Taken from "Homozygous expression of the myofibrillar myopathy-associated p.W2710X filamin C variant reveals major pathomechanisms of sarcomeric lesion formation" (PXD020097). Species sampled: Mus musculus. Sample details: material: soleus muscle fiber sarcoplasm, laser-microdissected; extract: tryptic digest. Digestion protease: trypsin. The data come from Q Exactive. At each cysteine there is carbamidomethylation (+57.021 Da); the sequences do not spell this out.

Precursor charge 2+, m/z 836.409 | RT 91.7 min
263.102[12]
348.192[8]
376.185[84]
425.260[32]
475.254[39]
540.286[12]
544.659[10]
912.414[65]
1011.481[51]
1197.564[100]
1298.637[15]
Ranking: {"(+27.99)-SFLVWVNEEDHLR": "85%", "S(+27.99)FLVWVNEEDHLR": "5%"}
Positional isomers that this scan does not fully resolve.
Modifications: formylation on the N-terminus | Formula: C76H110N20O23 | Calculated mass: 1670.8053 Da | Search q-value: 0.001 | Protein: Creatine kinase M-type (Ckm, P07310) | Residues: 224-236 | Protein's organism: Mus musculus | Measured neutral mass: 1670.803 Da
Fragment matches for the leading candidate: 1197.56 (y9) | 376.19 (b3) | 912.41 (y7) | 1011.48 (y8) | 475.25 (b4) | 425.26 (y3) | 263.10 (b2) | 540.29 (y4) | 348.19 (a3)